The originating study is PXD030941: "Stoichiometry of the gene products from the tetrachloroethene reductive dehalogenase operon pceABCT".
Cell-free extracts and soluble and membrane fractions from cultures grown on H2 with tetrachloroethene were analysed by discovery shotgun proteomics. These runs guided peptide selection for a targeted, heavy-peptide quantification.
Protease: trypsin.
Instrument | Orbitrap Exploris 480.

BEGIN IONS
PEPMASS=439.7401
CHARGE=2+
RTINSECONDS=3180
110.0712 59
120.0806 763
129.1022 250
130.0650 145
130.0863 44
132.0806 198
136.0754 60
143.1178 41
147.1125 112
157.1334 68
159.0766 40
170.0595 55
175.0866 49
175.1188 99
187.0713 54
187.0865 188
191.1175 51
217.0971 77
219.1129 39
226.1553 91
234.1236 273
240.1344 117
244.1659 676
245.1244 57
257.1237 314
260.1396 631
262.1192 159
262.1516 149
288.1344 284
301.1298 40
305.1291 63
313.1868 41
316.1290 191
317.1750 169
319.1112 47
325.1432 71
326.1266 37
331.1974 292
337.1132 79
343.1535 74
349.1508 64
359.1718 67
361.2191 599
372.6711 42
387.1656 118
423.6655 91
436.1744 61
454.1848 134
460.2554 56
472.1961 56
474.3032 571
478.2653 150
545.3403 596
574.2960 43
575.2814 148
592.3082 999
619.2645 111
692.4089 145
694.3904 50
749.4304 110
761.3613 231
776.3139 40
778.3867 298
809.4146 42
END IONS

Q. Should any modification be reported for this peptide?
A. No modification to report.

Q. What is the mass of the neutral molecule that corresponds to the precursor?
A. In daltons, 877.466, from (m/z − 1.00728) × 2.

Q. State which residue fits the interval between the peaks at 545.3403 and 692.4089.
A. The gap amounts to 147.0686; the matching residue is phenylalanine (F) at residue mass 147.0684.

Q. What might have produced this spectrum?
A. EGFAIVSR
Estimated confidence: 99%

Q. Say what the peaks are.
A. y1 at 175.1188; y2 at 262.1516; y3 at 361.2191; y4 at 474.3032; y5 at 545.3403; y6 at 692.4089; y7 at 749.4304; b2 at 187.0713; y2-NH3 at 245.1244; b3-H2O at 316.1290; b4-H2O at 387.1656; a2 at 159.0766; imm F at 120.0806

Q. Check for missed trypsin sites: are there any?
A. Zero missed sites.

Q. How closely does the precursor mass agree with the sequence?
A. By calculation the m/z is 439.7402, which means an error of -0.1 ppm.

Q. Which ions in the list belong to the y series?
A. y1, y2, y3, y4, y5, y6 and y7.

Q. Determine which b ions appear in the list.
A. b2.